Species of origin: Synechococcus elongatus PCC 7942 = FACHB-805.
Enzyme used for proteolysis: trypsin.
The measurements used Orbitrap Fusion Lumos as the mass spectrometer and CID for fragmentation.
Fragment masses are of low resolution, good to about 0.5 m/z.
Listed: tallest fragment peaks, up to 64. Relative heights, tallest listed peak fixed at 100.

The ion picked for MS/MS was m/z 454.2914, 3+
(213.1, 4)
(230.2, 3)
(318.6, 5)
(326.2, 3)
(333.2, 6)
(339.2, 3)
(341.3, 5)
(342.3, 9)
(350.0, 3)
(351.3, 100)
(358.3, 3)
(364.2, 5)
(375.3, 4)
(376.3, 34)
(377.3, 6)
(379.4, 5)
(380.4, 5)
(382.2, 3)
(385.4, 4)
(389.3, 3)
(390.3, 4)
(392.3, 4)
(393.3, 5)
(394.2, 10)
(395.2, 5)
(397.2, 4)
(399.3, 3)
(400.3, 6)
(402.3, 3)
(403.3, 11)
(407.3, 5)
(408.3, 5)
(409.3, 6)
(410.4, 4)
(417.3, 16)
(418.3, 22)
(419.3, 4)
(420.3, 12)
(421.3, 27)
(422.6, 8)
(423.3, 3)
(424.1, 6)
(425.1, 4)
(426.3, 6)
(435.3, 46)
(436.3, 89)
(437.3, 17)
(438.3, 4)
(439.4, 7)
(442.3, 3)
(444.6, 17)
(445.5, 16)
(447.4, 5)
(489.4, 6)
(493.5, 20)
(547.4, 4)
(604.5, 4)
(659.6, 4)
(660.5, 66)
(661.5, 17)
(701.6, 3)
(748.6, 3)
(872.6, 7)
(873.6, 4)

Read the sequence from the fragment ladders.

The 3+ precursor ion, m/z 454.2914, has neutral mass 1359.852 Da.

y series (read from the C-terminus; start 19.018, water plus a proton):
y1 376.3: +357.3 = K(+229.16)
y2 489.4: +113.1 = L/I
y3 604.5: +115.1 = D
y4 701.6: +97.1 = P
Subtracting the last y ion from MH+: 659.3 = unidentified residues

The b-ion series, read from the N-terminus, with a start of 1.007 (one proton):
b(n) 547.4: +546.4 = tentatively M + W, after taking off the terminal +229.16, order unknown
b(n) 660.5: +113.1 = L/I
b(n) 872.6: +212.1 = tentatively D + P, or L/I + V, order unknown
Last b ion to whole peptide (MH+, less water): 470.2 = tentatively K(+229.16) + L/I, order unknown

Result: {546.4}LPDLK(+229.16), incomplete where a mass is shown. L stands for leucine or isoleucine, which have the same mass.

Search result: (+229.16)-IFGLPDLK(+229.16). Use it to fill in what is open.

546.4 = (+229.16)-IFG (calculated 546.337)
The whole peptide comes to 1359.853 Da, against 1359.852 measured.

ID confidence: 0.99
Interpreted peaks: 342.3 is y4-H2O²⁺ | 351.3 is y4²⁺ | 376.3 is y1 | 377.3 is y1 13C | 436.3 is y6²⁺ | 489.4 is y2 | 493.5 is b7²⁺ | 547.4 is b3 | 604.5 is y3 | 660.5 is b4 | 661.5 is b4 13C | 701.6 is y4 | 872.6 is b6 | 873.6 is b6 13C